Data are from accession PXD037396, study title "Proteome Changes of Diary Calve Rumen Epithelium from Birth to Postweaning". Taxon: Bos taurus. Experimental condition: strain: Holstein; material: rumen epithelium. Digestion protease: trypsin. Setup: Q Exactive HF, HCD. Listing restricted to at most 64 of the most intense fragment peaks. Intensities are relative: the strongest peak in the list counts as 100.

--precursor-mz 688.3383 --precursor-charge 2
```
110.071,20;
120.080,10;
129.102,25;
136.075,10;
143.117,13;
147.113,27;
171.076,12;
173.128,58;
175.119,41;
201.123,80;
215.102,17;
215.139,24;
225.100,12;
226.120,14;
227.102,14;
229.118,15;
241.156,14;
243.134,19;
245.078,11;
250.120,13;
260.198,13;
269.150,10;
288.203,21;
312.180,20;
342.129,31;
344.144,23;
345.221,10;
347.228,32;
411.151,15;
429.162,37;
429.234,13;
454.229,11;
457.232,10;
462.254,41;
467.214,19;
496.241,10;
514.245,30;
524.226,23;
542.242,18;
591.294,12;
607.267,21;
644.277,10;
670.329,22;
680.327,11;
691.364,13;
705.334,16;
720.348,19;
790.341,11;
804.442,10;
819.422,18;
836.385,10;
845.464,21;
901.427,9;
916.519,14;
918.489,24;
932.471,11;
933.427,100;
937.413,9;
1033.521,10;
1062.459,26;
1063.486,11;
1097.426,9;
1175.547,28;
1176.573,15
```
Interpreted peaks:
mz,ion
175.12,y1 +R
288.20,y2 +L
345.22,y3 +G
705.33,y6 +AC[Carbamidomethyl]E
836.39,y7 +M
933.43,y8 +P
467.21,y8++
1062.46,y9 +E
1175.55,y10 +I
201.12,b2 +TV
457.23,y4-NH3
173.13,a2
Best candidate: TVIEPMAC[Carbamidomethyl]EGLR
Posterior probability: 0.99
Modified residues: carbamidomethylation on C8 | Precursor error: -1.1 ppm | Cleavages seen: 8 of 11 | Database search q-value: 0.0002 | Organism: Bos taurus | Observed mass: 1374.662 Da